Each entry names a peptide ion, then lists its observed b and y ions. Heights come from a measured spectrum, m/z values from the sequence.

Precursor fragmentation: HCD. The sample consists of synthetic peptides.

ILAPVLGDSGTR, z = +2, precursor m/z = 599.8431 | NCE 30
175.12 <20> [y1]
227.18 <709> [b2]
298.21 <160> [b3]
333.19 <10> [y3]
353.18 <10> [y7²⁺]
402.71 <10> [y8²⁺]
420.22 <230> [y4]
451.24 <919> [y9²⁺]
486.76 <260> [y10²⁺]
494.33 <40> [b5]
535.25 <60> [y5]
592.27 <519> [y6]
607.42 <20> [b6]
705.35 <679> [y7]
804.42 <210> [y8]
901.47 <999> [y9]
972.51 <490> [y10]
1085.59 <60> [y11]

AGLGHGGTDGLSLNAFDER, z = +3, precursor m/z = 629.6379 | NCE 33
129.07 <20> [b2]
175.12 <130> [y1]
299.17 <20> [b4]
304.16 <699> [y2]
383.68 <20> [b9²⁺]
412.19 <50> [b10²⁺]
419.19 <180> [y3]
436.23 <110> [b5]
468.73 <30> [b11²⁺]
493.25 <50> [b6]
512.25 <110> [b12²⁺]
550.27 <30> [b7]
566.26 <420> [y4]
637.29 <460> [y5]
651.32 <50> [b8]
661.33 <50> [b15²⁺]
751.34 <999> [y6]
766.35 <130> [b9]
823.37 <549> [b10]
864.42 <250> [y7]
936.45 <280> [b11]
951.45 <350> [y8]
1023.49 <220> [b12]
1136.57 <30> [b13]

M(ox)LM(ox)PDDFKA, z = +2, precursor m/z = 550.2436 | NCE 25
218.15 <120> [y2]
261.13 <380> [b2]
365.22 <260> [y3]
408.16 <609> [b3]
420.18 <80> [y7²⁺]
476.73 <20> [y8²⁺]
480.25 <50> [y4]
505.72 <40> [b8²⁺]
595.27 <20> [y5]
620.24 <20> [b5]
692.33 <999> [y6]
735.27 <150> [b6]
839.36 <440> [y7]
882.34 <160> [b7]
952.44 <50> [y8]

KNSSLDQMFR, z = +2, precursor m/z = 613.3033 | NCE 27
581.29 <400> [y4]
645.32 <200> [b6]
696.31 <200> [y5]
809.40 <200> [y6]
896.43 <200> [y7]
983.46 <699> [y8]
1097.50 <999> [y9]

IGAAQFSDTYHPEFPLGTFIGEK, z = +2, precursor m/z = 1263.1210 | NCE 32
147.11 <131> [y1]
171.11 <105> [b2]
242.15 <237> [b3]
276.16 <53> [y2]
313.19 <105> [b4]
333.18 <500> [y3]
441.25 <105> [b5]
446.26 <315> [y4]
588.31 <53> [b6]
593.33 <237> [y5]
675.35 <26> [b7]
694.38 <79> [y6]
751.40 <315> [y7]
790.37 <105> [b8]
864.48 <53> [y8]
868.44 <53> [y15²⁺]
891.42 <105> [b9]
961.54 <605> [y9]
1043.00 <79> [y18²⁺]
1054.48 <79> [b10]
1107.03 <26> [y19²⁺]
1108.60 <184> [y10]
1142.55 <53> [y20²⁺]
1178.07 <53> [y21²⁺]
1191.54 <657> [b11]
1206.58 <79> [y22²⁺]
1237.65 <53> [y11]
1288.60 <26> [b12]
1334.70 <999> [y12]
1417.64 <105> [b13]
1471.76 <158> [y13]
1564.71 <158> [b14]
1634.82 <79> [y14]
1735.87 <53> [y15]
1774.84 <26> [b16]
1937.93 <53> [y17]

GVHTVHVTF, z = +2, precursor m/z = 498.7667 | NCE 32
157.10 <30> [b2]
166.09 <579> [y1]
267.13 <959> [y2]
294.16 <280> [b3]
316.17 <939> [b6²⁺]
365.70 <320> [b7²⁺]
366.20 <90> [y3]
395.20 <210> [b4]
416.23 <310> [b8²⁺]
420.72 <180> [y7²⁺]
494.27 <270> [b5]
503.26 <110> [y4]
602.33 <60> [y5]
631.33 <999> [b6]
730.40 <240> [b7]
840.44 <70> [y7]